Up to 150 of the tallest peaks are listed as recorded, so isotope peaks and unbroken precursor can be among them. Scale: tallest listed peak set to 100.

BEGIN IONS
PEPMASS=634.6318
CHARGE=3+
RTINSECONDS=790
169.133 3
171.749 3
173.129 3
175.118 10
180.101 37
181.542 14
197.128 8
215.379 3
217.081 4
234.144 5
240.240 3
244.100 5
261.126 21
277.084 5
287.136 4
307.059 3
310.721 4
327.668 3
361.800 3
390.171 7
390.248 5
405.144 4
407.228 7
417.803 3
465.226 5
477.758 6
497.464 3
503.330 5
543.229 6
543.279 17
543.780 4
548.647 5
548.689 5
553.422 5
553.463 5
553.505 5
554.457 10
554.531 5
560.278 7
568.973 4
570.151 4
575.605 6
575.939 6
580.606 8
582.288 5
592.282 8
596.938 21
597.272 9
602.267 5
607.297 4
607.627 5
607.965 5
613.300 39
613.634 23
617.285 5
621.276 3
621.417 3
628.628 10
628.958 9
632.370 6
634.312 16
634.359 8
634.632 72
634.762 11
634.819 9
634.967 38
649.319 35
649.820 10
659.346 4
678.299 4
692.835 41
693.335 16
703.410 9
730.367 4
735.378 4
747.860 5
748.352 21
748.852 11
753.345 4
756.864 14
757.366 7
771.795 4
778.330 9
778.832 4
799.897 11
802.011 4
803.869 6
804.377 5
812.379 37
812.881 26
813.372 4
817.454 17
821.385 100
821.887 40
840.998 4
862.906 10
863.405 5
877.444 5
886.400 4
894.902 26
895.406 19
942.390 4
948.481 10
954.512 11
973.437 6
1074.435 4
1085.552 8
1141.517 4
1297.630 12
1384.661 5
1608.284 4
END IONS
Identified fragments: 175.12 = y1+ +R, 390.25 = y3+ +SK, 503.33 = y4+ +I, 632.37 = y5+ +E, 703.41 = y6+ +A, 817.45 = y7+ +N, 954.51 = y8+ +H, 477.76 = y8++, 1085.55 = y9+ +M, 543.28 = y9++, 1297.63 = y11+ +PD, 649.32 = y11++, 1384.66 = y12+ +S, 692.84 = y12++, 756.86 = y13++ +Q, 821.39 = y14++ +E, 894.90 = y15++ +M(ox), 596.94 = y15+++, 261.13 = b2+ +IM(ox), 390.17 = b3+ +E, 592.28 = y10-NH3++, 747.86 = y13-H2O++, 748.35 = y13-NH3++, 812.38 = y14-H2O++, 862.91 = y15-CH4SO++, 197.13 = b2-CH4SO+, 753.35 = b7-CH4SO+, 613.30 = prec-CH4SO+++, 628.63 = prec-H2O+++, 634.63 = prec+++, 277.08 = int. M(ox)E, 405.14 = int. M(ox)EQ, 543.78 = y9++ iso1, 597.27 = y15+++ iso1, 613.63 = prec-CH4SO+++ iso1, 628.96 = prec-H2O+++ iso1, 634.97 = prec+++ iso1, 649.82 = y11++ iso1, 693.34 = y12++ iso1, 748.85 = y13-NH3++ iso1, 757.37 = y13++ iso1, 812.88 = y14-H2O++ iso1, 821.89 = y14++ iso1, 863.41 = y15-CH4SO++ iso1, 895.41 = y15++ iso1
Shortlist:
1) IM(ox)EQSPDMHNAEISKR [0.99]
Share of listed intensity explained: 68% | Measured neutral mass: 1900.874 Da | Order not fixed by the main ion series: P6-D7, S14-K15

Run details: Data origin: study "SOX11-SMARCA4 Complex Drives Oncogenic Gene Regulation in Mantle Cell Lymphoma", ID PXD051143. The sample derives from Homo sapiens. Recorded for this sample: strain: JVM2; material: nuclear protein extract; genotype: BioID2-SOX11 fusion; treatment: doxycycline 0.1 ug/mL and biotin 50 uM; time: 24 h; extract: streptavidin pull-down of biotinylated proteins. Proteins were subjected to digestion with trypsin. Spectra were recorded on Orbitrap Fusion Lumos using HCD fragmentation.